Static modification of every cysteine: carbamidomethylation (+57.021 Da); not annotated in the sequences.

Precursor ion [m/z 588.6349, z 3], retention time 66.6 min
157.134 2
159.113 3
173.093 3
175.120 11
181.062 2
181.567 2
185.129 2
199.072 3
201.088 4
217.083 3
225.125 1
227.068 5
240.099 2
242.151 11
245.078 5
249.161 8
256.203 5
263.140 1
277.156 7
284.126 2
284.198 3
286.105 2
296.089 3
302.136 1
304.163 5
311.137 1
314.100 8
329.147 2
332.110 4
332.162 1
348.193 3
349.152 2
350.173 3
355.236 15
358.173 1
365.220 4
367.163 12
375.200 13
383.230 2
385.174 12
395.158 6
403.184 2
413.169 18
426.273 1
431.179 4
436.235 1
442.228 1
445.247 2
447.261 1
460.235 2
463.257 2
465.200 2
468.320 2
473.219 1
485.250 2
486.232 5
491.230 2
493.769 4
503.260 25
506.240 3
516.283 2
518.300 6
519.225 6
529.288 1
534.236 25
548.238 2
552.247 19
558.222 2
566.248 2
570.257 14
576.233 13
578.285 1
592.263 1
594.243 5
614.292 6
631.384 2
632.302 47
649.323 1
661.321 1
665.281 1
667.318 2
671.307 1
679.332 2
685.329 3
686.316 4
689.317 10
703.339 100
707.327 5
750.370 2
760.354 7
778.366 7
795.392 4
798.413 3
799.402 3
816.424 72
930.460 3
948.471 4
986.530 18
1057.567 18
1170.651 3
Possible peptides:
#1 EDSVYLAK[Acetyl]LAEQAER (99%)
Matched intensity: 78%
Cleavages seen: 13 of 14
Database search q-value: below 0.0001
Order taken from the database: E1-D2
Marked peaks: 157.134 is int. LA-CO, 173.093 is int. AE-CO, 175.120 is y1+, 185.129 is int. LA, 201.088 is int. AE, 217.083 is a2+, 227.068 is b2-H2O+, 242.151 is int. AK[Acetyl], 245.078 is b2+, 249.161 is int. YL-CO, 256.203 is int. K[Acetyl]L-CO, 263.140 is int. VY, 277.156 is int. YL, 284.126 is int. DSV-H2O, 284.198 is int. K[Acetyl]L, 302.136 is int. DSV, 304.163 is y2+, 311.137 is int. AEQ-H2O, 314.100 is b3-H2O+, 329.147 is int. AEQ, 332.110 is b3+, 332.162 is int. SVY-H2O, 348.193 is int. YLA, 350.173 is int. SVY, 355.236 is int. LAK[Acetyl], 358.173 is y3-NH3+, 375.200 is y3+, 403.184 is a4+, 413.169 is b4-H2O+, 426.273 is int. AK[Acetyl]LA, 431.179 is b4+, 447.261 is int. VYLA, 463.257 is int. SVYL, 465.200 is int. DSVY, 468.320 is int. LAK[Acetyl]L, 485.250 is y4-H2O+, 486.232 is y4-NH3+, 493.769 is y8++, 503.260 is y4+, 518.300 is int. YLAK[Acetyl], 529.288 is y9++, 566.248 is a5+, 576.233 is b5-H2O+, 594.243 is b5+, 614.292 is y5-H2O+, 632.302 is y5+, 679.332 is a6+, 685.329 is y6-H2O+, 686.316 is y6-NH3+, 689.317 is b6-H2O+, 703.339 is y6+, 707.327 is b6+, 750.370 is a7+, 760.354 is b7-H2O+, 778.366 is b7+, 795.392 is b14++, 798.413 is y7-H2O+, 799.402 is y7-NH3+, 816.424 is y7+, 930.460 is b8-H2O+, 948.471 is b8+, 986.530 is y8+, 1057.567 is y9+, 1170.651 is y10+

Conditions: The biological source of the sample is Saccharomyces cerevisiae. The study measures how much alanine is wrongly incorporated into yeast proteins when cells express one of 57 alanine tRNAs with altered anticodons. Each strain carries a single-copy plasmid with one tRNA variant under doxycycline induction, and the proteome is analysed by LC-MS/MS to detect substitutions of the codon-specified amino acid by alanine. Sample conditions: material: cells; medium: medium lacking leucine and uracil. Proteins were subjected to digestion with trypsin. Instrument: Orbitrap Eclipse (fragmentation by HCD).